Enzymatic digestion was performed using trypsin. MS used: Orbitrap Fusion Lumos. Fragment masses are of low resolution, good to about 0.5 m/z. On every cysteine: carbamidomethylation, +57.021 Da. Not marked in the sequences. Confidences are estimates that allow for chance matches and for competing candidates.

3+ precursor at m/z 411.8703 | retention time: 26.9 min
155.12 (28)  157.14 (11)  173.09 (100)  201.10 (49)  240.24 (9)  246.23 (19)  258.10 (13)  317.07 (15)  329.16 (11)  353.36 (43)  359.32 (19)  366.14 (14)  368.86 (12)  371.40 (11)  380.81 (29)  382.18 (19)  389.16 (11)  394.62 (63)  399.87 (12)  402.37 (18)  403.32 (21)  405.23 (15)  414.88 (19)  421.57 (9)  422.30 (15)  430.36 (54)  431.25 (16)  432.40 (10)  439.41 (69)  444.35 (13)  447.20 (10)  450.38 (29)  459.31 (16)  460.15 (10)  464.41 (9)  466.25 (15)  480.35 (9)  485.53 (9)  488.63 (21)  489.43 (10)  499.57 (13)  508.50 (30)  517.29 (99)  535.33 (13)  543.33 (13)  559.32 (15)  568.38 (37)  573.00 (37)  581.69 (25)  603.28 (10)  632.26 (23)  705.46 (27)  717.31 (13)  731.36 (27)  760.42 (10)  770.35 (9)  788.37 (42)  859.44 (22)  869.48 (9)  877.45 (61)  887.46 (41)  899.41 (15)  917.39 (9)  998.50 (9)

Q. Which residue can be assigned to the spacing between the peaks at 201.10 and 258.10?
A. The gap equals 57.00 and corresponds to glycine (G), which has a residue mass of 57.02.

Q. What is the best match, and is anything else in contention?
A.
1. AEGVGDHHNAVK	0.99

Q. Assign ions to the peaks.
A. [(173.09, "a2"), (201.10, "b2"), (246.23, "y2"), (258.10, "b3"), (317.07, "y3"), (353.36, "y6(2+)"), (439.41, "y8(2+)"), (450.38, "b9-H2O(2+)"), (459.31, "b9(2+)"), (517.29, "y10(2+)"), (568.38, "y5"), (581.69, "y11(2+)"), (705.46, "y6"), (877.45, "y8"), (917.39, "b9")]

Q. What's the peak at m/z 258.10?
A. You are looking at b3 at m/z 258.10, which corresponds to the first 3 residues (AEG), charge 1+.

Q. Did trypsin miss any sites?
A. No, none.

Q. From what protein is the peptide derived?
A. Calpain-11 (CAPN11, A0A6J0SWJ2), residues 18 to 29.

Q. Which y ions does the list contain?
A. y2, y3, y5, y6, y8, y10 and y11.